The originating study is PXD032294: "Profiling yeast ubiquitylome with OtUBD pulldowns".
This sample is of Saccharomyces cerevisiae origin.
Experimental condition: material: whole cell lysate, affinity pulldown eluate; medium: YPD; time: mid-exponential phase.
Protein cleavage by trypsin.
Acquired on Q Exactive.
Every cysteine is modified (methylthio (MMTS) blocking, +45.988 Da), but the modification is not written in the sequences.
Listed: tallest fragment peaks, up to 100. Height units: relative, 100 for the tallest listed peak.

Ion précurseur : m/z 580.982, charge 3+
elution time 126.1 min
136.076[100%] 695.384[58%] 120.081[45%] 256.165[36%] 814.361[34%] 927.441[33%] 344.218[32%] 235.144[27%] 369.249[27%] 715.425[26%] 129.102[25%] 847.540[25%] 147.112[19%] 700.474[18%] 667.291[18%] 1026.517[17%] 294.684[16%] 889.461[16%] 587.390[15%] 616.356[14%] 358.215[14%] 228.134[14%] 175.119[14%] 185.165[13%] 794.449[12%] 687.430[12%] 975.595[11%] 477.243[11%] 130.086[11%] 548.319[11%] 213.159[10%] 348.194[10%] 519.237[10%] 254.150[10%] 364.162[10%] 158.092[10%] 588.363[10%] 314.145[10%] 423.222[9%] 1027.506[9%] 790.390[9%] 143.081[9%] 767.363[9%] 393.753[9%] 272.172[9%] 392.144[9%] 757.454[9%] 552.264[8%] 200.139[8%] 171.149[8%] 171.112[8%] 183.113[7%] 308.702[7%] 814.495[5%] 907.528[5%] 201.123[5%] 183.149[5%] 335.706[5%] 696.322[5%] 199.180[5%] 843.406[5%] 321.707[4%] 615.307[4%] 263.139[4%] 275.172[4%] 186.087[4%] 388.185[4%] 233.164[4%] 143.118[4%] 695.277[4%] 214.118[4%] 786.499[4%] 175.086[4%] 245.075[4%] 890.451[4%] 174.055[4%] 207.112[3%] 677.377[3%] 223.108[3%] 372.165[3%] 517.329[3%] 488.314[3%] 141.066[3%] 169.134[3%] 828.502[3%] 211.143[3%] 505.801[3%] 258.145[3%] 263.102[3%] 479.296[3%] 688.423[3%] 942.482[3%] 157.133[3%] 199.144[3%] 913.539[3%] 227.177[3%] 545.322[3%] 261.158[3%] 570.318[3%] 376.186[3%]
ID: RKPYAVVLFDEFEK, high, 99%
PTMs: none | Explained intensity: 38% | Bonds covered: 9 of 13 | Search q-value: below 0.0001 | Protein match: Heat shock protein 78, mitochondrial (HSP78, P33416) | Species: Saccharomyces cerevisiae
Fragment matches: immonium F = 120.081 | y1-H2O = 129.102 | y1-NH3 = 130.086 | immonium Y = 136.076 | y1 = 147.112 | y2-H2O = 258.145 | b6 2+ = 358.215 | internal-LFD = 376.186 | internal-FDE = 392.144 | y3 = 423.222 | b4 = 545.322 | y4 = 552.264 | a5 = 588.363 | b5 = 616.356 | y5 = 667.291 | a6 = 687.430 | b6 = 715.425 | a7 = 786.499 | y6 = 814.361 | b7 = 814.495 | y7 = 927.441 | y8 = 1026.517